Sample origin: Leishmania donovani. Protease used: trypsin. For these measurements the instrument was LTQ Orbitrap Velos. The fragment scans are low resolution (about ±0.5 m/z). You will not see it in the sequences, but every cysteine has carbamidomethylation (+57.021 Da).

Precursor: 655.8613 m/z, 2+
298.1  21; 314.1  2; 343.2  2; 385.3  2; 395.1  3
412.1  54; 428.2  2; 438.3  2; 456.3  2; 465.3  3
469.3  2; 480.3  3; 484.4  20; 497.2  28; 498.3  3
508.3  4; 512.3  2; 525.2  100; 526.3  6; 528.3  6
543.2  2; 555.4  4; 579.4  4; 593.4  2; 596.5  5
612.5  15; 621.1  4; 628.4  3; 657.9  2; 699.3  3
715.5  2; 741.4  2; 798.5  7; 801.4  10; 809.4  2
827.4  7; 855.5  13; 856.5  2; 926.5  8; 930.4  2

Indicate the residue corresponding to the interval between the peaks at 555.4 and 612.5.
The step is 57.1; glycine (G) has residue mass 57.0 and matches it.

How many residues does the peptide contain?
Peptide length = 14 residues.

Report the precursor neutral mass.
It comes to 1309.708 Da, via (m/z − 1.00728) × 2.

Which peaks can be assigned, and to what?
b4 385.3, b5-H2O 438.3, b5 456.3, y4 484.4, y5 555.4, y6 612.5, b8 699.3, y8 798.5, b10-H2O 809.4, b10 827.4, y9 855.5, y9 13C 856.5, y10 926.5

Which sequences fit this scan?
LAEAAGGEGAPVLR - 99%

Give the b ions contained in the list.
b4, b5, b8 and b10.